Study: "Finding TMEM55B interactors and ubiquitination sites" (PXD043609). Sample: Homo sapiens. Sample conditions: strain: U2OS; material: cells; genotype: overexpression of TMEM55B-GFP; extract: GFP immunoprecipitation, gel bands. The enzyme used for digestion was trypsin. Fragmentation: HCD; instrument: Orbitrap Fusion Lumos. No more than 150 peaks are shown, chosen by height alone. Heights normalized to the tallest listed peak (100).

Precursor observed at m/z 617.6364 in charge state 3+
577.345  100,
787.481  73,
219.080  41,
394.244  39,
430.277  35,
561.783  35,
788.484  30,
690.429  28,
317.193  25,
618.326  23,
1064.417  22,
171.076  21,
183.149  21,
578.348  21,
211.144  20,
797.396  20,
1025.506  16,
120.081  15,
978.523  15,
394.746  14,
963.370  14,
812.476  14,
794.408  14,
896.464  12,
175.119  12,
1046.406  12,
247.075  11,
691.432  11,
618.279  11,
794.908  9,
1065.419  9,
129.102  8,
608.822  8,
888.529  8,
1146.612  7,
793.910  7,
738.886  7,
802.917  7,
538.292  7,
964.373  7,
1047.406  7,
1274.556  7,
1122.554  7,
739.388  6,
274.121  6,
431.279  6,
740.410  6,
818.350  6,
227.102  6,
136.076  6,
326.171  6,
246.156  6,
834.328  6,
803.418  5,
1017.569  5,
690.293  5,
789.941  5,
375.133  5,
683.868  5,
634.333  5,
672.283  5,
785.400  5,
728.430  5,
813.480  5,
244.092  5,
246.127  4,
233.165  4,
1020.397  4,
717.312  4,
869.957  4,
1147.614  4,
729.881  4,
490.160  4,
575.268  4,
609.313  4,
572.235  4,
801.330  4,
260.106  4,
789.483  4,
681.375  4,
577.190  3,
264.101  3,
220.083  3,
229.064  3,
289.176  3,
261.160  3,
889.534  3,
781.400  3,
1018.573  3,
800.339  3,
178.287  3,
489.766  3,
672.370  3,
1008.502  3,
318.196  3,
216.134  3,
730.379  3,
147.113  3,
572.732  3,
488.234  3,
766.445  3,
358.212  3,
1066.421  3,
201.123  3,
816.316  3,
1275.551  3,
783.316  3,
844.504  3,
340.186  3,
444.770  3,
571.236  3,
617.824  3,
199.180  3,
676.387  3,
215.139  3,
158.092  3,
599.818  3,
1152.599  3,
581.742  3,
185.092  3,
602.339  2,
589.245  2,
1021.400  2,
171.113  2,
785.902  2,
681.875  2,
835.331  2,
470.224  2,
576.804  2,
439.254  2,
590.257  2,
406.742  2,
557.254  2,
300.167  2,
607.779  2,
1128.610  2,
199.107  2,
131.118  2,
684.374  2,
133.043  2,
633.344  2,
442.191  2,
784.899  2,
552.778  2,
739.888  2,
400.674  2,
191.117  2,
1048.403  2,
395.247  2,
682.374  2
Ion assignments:
| m/z | ion |
|---|---|
| 175.12 | y1 |
| 246.16 | y2 |
| 317.19 | y3 |
| 430.28 | y4 |
| 577.35 | y5 |
| 289.18 | y5^2 |
| 690.43 | y6 |
| 787.48 | y7 |
| 394.24 | y7^2 |
| 888.53 | y8 |
| 444.77 | y8^2 |
| 1017.57 | y9 |
| 1146.61 | y10 |
| 681.38 | y12^2 |
| 738.89 | y13^2 |
| 802.92 | y14^2 |
| 247.08 | b2 |
| 375.13 | b3 |
| 490.16 | b4 |
| 577.19 | b5 |
| 834.33 | b7 |
| 963.37 | b8 |
| 1064.42 | b9 |
| 1274.56 | b11 |
| 158.09 | y1-NH3 |
| 300.17 | y3-NH3 |
| 1128.61 | y10-H2O |
| 672.37 | y12-H2O^2 |
| 729.88 | y13-H2O^2 |
| 793.91 | y14-H2O^2 |
| 794.41 | y14-NH3^2 |
| 229.06 | b2-H2O |
| 816.32 | b7-H2O |
| 1046.41 | b9-H2O |
| 572.24 | b10-H2O^2 |
| 219.08 | a2 |
| 171.11 | internal TP-CO |
| 183.15 | internal PL-CO |
| 199.11 | internal TP |
| 211.14 | internal PL |
| 216.13 | internal SK |
| 233.17 | internal LF-CO |
| 244.09 | internal QD |
| 260.11 | internal MQ |
| 261.16 | internal LF |
| 358.21 | internal PLF |
| 488.23 | internal KEET |
| 120.08 | imm(F) |
| 220.08 | a2 isotope |
| 318.20 | y3 isotope |
| 394.75 | y7^2 isotope |
| 395.25 | y7^2 2nd isotope |
| 431.28 | y4 isotope |
| 572.73 | b10-H2O^2 isotope |
| 578.35 | y5 isotope |
| 681.88 | y12^2 isotope |
| 682.37 | y12^2 2nd isotope |
| 691.43 | y6 isotope |
| 730.38 | y13-H2O^2 isotope |
| 739.39 | y13^2 isotope |
| 739.89 | y13^2 2nd isotope |
| 788.48 | y7 isotope |
| 789.48 | y7 2nd isotope |
| 794.91 | y14-NH3^2 isotope |
| 803.42 | y14^2 isotope |
| 835.33 | b7 isotope |
| 889.53 | y8 isotope |
| 964.37 | b8 isotope |
| 1018.57 | y9 isotope |
| 1047.41 | b9-H2O isotope |
| 1048.40 | b9-H2O 2nd isotope |
| 1065.42 | b9 isotope |
| 1066.42 | b9 2nd isotope |
| 1147.61 | y10 isotope |
| 1275.55 | b11 isotope |
Sequence: DMQDSKEETPLFLAAR
Confidence: confident
Calculated monoisotopic mass: 1849.8880 Da
Precursor error: -0.3 ppm
Bond coverage: 14 of 15
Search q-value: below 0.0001
Protein match: Neurogenic locus notch homolog protein 3 (NOTCH3, Q9UM47)
Neutral mass: 1849.887 Da
Stretches of unproven order: D1-M2